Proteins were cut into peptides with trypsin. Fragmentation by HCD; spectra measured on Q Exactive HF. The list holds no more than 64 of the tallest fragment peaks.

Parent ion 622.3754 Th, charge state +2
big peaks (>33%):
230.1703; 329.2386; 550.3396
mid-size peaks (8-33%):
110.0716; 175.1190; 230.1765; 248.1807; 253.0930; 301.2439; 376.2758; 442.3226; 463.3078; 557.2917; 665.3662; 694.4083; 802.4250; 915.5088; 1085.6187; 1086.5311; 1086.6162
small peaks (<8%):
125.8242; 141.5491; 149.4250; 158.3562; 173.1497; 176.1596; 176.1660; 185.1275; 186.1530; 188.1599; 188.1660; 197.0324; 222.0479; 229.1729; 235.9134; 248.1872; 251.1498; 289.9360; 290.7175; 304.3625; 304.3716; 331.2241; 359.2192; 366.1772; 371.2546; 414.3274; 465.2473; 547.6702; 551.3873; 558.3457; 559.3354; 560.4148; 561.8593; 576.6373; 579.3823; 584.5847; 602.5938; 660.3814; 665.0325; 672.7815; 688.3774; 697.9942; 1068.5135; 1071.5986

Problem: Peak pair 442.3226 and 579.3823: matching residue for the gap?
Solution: The gap comes to 137.0597. The residue that fits is histidine (H), residue mass 137.0589.

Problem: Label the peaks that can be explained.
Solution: y_1 +K[+229.1629] 376.2758 | y_2 +S 463.3078 | y_3 +S 550.3396 | y_4 +D 665.3662 | y_5 +H 802.4250 | y_6 +L 915.5088 | b_1 +[+229.1629]-V 329.2386 | b_2 +L 442.3226 | b_3 +H 579.3823 | b_4 +D 694.4083 | a_1 301.2439 | a_2 414.3274 | a_3 551.3873 | internal LH 251.1498 | internal HD 253.0930 | internal LHD 366.1772 | imm. H 110.0716 | tag ion 230.1703

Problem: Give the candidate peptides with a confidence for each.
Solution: [+229.1629]-VLHDSSK[+229.1629], probability 99%

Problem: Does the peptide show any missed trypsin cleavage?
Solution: No.

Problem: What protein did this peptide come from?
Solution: Spliceosome associated factor 3, U4/U6 recycling protein (SART3, Q15020), residues 695 to 701.

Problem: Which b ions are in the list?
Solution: b1, b2, b3 and b4.